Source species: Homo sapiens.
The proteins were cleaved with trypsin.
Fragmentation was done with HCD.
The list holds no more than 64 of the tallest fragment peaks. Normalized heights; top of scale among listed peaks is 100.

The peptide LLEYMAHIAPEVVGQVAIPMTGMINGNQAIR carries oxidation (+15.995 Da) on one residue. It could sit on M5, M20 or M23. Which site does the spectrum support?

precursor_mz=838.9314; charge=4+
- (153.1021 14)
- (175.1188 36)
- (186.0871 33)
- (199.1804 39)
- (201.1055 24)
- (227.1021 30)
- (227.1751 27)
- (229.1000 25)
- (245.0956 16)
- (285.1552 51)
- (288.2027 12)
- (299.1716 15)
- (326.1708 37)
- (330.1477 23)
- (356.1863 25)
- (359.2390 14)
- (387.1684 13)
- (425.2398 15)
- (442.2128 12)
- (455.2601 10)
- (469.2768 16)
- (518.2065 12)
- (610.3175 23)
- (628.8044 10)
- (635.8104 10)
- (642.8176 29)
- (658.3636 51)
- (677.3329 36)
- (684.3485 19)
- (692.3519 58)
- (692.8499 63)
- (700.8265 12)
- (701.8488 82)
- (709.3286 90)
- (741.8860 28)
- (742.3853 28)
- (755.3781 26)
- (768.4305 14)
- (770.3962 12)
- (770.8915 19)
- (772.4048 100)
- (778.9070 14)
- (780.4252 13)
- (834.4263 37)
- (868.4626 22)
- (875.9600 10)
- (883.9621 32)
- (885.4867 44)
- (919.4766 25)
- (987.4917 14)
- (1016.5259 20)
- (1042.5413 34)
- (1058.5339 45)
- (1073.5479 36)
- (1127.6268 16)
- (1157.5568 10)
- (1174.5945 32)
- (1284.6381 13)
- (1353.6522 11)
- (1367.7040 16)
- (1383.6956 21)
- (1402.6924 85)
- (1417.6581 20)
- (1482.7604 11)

The modification sits at M5, so the peptide is LLEYM(ox)AHIAPEVVGQVAIPMTGMINGNQAIR. Take b12++ at 692.3519, y13++ at 701.8488 and y13+ at 1402.6924: this evidence fits M5 and not M20. A modification at M5 accounts for b12++ at 692.3519, y13++ at 701.8488 and y13+ at 1402.6924, whereas one at M23 does not.

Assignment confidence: 0.99
Assignments: y1+ at 175.1188; GQ internal at 186.0871; a2+ at 199.1804; PM-CO internal at 201.1055; PE internal at 227.1021; b2+ at 227.1751; PM internal at 229.1000; VGQ internal at 285.1552; y2+ at 288.2027; QVA internal at 299.1716; PEV internal at 326.1708; PMT internal at 330.1477; y3+ at 359.2390; PMTG internal at 387.1684; PEVV internal at 425.2398; PMTGM internal at 518.2065; PEVVGQ internal at 610.3175; b11++ at 642.8176; y6+ at 658.3636; b12++ at 692.3519; y13-H2O++ at 692.8499; y13++ at 701.8488; b13++ at 741.8860; b13++ isotope at 742.3853; y7-NH3+ at 755.3781; b14++ at 770.3962; b14++ isotope at 770.8915; y7+ at 772.4048; b15++ at 834.4263; y8-NH3+ at 868.4626; b16++ at 883.9621; y8+ at 885.4867; b17++ at 919.4766; b8+ at 987.4917; y9+ at 1016.5259; b9+ at 1058.5339; y10+ at 1073.5479; y11+ at 1174.5945; b11+ at 1284.6381; b12+ at 1383.6956; y13+ at 1402.6924; b13+ at 1482.7604